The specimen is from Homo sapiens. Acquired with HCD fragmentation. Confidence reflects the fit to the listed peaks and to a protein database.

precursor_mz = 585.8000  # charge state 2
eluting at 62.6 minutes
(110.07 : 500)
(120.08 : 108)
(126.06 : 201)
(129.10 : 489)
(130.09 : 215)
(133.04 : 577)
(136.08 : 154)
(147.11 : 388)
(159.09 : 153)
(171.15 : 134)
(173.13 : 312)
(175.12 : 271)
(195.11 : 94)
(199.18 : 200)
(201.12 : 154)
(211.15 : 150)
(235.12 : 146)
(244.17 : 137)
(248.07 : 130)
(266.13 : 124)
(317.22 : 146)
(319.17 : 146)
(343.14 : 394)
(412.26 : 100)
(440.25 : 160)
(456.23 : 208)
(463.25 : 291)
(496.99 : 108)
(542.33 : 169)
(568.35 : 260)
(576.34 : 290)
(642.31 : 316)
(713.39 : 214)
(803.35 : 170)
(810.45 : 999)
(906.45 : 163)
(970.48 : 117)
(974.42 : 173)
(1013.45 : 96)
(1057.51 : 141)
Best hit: ISC(cam)PHLGASTK
Posterior probability: 0.99
Alternatives: -
Modified residues: carbamidomethylation on C3
Calculated mass: 1169.5863 Da
Error: -0.7 ppm
Backbone bonds with an ion: 7 of 10
Protein's organism: Homo sapiens
Observed mass: 1169.585 Da
What each peak is:
(110.07 : 500) (H immonium)
(120.08 : 108) (none)
(126.06 : 201) (none)
(129.10 : 489) (y1-H2O)
(130.09 : 215) (y1-NH3)
(133.04 : 577) (C(cam) immonium)
(136.08 : 154) (none)
(147.11 : 388) (y1)
(159.09 : 153) (none)
(171.15 : 134) (none)
(173.13 : 312) (a2)
(175.12 : 271) (none)
(195.11 : 94) (none)
(199.18 : 200) (none)
(201.12 : 154) (b2)
(211.15 : 150) (none)
(235.12 : 146) (int(PH))
(244.17 : 137) (none)
(248.07 : 130) (int(SC(cam)))
(266.13 : 124) (none)
(317.22 : 146) (none)
(319.17 : 146) (none)
(343.14 : 394) (b3-H2O)
(412.26 : 100) (none)
(440.25 : 160) (none)
(456.23 : 208) (none)
(463.25 : 291) (y5)
(496.99 : 108) (none)
(542.33 : 169) (none)
(568.35 : 260) (none)
(576.34 : 290) (y6)
(642.31 : 316) (none)
(713.39 : 214) (y7)
(803.35 : 170) (none)
(810.45 : 999) (y8)
(906.45 : 163) (none)
(970.48 : 117) (y9)
(974.42 : 173) (none)
(1013.45 : 96) (none)
(1057.51 : 141) (y10)